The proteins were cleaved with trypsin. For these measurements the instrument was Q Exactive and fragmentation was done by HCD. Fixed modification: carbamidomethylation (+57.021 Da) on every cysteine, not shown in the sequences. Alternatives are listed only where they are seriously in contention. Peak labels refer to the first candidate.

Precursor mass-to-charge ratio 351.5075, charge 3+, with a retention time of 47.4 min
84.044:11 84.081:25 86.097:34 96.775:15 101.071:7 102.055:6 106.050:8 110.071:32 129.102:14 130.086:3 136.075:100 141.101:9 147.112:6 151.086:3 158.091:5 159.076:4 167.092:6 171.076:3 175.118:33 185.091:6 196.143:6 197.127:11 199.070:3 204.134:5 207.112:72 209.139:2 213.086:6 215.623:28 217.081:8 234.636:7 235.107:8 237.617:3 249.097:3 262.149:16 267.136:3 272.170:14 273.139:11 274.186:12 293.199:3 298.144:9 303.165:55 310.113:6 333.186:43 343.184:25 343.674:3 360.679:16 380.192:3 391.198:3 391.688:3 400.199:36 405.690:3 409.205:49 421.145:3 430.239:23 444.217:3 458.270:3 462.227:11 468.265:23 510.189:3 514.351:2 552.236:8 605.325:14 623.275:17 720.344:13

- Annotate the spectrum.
  y1 +R	175.12
y2 +S	262.15
y3 +A	333.19
y4 +P	430.24
y4(2+)	215.62
y8(2+)	405.69
b3 +LEH	380.19
b5 +GD	552.24
b6 +A	623.28
y1-NH3	158.09
y4-NH3(2+)	207.11
int. HGD	310.11
E-H2O immonium	84.04
L/I immonium	86.10
E immonium	102.06
H immonium	110.07

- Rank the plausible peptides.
  LEHGDAPASR
Estimated confidence: secure
Competing matches: nothing close